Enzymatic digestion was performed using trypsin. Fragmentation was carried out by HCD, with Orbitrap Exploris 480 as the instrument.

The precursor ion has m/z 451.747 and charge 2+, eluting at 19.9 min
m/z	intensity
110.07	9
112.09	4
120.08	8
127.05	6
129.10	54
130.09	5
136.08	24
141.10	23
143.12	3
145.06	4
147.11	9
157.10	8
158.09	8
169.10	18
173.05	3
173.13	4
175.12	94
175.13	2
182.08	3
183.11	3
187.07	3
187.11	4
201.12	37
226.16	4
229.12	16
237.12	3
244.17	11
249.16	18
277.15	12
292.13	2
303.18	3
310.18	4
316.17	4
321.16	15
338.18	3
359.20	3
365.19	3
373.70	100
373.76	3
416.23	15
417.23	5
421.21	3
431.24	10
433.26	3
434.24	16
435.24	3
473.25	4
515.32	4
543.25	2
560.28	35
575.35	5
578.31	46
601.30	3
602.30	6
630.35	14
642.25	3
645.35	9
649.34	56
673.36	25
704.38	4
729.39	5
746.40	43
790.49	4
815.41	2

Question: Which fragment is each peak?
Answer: 175.12 (y1 +R), 303.18 (y2 +Q), 431.24 (y3 +Q), 578.31 (y4 +F), 649.34 (y5 +A), 746.40 (y6 +P), 373.70 (y6++), 157.10 (b2 +GV), 158.09 (y1-NH3), 365.19 (y6-NH3++), 129.10 (a2), 226.16 (a3), 141.10 (internal-PA-CO), 169.10 (internal-PA), 316.17 (internal-PAF), 112.09 (immonium R-NH3), 120.08 (immonium F)

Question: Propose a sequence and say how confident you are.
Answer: GVPAFQQR
Match probability: 99%
Not ruled out: none